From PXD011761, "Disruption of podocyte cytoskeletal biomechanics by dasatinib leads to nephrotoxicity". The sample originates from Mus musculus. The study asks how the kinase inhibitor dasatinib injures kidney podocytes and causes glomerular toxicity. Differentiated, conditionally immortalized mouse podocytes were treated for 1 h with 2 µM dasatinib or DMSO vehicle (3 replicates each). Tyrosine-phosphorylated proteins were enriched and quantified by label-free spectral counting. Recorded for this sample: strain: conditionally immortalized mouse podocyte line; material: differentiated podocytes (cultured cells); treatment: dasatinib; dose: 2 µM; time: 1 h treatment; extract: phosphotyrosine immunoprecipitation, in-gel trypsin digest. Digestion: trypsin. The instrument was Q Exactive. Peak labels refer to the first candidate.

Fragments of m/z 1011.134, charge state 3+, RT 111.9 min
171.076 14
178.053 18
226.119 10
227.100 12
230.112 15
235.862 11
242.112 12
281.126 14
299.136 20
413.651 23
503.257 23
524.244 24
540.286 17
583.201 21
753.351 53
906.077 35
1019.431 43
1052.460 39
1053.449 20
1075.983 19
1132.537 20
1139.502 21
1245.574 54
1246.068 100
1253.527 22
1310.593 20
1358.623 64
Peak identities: 503.257: y5; 753.351: y7; 1052.460: y10; 1139.502: y11; 1253.527: y12; 1019.431: y20++; 1075.983: y21++; 1132.537: y22++; 1245.574: y24++; 230.112: b3; 299.136: b4-H2O; 524.244: b7-H2O; 226.119: int PGA; 242.112: int SPG; 1246.068: y24++ iso1
Candidate: AGTSPGAPELLSSESGSLHNSPSDSYPGSSR (probable, 90%)
Modifications: none; Formula: C125H195N37O51; From protein: Adhesion G protein-coupled receptor A2 (Adgra2, Q91ZV8); Residues: 1202-1232